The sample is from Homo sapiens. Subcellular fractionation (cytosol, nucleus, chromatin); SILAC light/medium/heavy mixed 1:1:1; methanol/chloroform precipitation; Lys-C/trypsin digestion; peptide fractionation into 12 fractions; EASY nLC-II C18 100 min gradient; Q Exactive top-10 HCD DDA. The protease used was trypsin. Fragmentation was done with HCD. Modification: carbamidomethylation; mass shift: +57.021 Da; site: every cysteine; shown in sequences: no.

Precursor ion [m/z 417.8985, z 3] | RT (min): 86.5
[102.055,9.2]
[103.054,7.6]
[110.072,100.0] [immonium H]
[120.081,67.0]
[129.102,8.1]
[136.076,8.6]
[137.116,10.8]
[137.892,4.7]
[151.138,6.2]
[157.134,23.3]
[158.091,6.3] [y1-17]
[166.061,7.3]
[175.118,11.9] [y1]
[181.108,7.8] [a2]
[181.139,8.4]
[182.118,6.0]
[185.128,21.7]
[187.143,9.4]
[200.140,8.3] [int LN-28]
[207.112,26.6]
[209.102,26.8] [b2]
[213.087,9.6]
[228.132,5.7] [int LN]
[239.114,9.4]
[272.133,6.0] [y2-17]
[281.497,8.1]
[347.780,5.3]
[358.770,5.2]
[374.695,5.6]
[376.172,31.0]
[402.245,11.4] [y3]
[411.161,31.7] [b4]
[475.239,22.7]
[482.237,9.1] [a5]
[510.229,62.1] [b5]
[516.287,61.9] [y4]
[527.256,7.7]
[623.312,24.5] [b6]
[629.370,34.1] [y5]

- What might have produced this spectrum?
  HASDVLLNLNR 0.99

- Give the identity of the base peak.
  Assignment for m/z 110.072: immonium H, i.e. the immonium ion of histidine.